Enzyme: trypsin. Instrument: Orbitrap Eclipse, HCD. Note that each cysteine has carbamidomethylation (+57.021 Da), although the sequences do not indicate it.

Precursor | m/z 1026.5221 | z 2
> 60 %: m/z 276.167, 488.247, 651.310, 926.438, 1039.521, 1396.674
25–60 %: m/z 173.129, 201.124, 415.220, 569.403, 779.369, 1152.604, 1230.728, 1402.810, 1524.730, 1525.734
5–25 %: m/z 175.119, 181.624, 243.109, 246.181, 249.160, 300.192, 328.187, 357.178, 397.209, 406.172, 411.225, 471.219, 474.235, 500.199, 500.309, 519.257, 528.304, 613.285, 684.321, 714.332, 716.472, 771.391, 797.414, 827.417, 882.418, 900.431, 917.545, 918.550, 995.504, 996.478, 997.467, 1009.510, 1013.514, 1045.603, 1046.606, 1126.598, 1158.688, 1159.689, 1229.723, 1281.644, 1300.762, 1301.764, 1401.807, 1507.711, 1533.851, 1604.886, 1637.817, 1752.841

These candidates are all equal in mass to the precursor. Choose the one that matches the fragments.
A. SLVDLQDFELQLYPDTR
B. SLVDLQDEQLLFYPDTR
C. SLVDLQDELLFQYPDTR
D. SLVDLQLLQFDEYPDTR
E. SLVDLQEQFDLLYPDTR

SLVDLQDELLFQYPDTR, option C. The b and y ion matches total 14 for A, 16 for B, 21 for C, 12 for D and 12 for E.

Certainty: 0.99
Fragment annotation: 173.129 -> a2, 175.119 -> y1, 201.124 -> b2, 276.167 -> y2, 300.192 -> b3, 328.187 -> int(LVD), 357.178 -> int(DLQ), 397.209 -> b4-H2O, 415.220 -> b4, 471.219 -> y4-NH3, 488.247 -> y4, 500.309 -> a5, 528.304 -> b5, 651.310 -> y5, 771.391 -> b7, 779.369 -> y6, 882.418 -> b8-H2O, 900.431 -> b8, 926.438 -> y7, 995.504 -> b9-H2O, 1013.514 -> b9, 1039.521 -> y8, 1126.598 -> b10, 1152.604 -> y9, 1281.644 -> y10, 1396.674 -> y11, 1507.711 -> y12-NH3, 1524.730 -> y12, 1525.734 -> y12 iso1, 1637.817 -> y13, 1752.841 -> y14
Probable second peptide in the scan: LYGNAMTAALQSNFPLLVK/2 at m/z 1026.06, with 246.181 -> y2, 519.257 -> b5, 569.403 -> y5, 716.472 -> y6, 917.545 -> y8, 1045.603 -> y9, 1158.688 -> y10, 1229.723 -> y11, 1300.762 -> y12, 1401.807 -> y13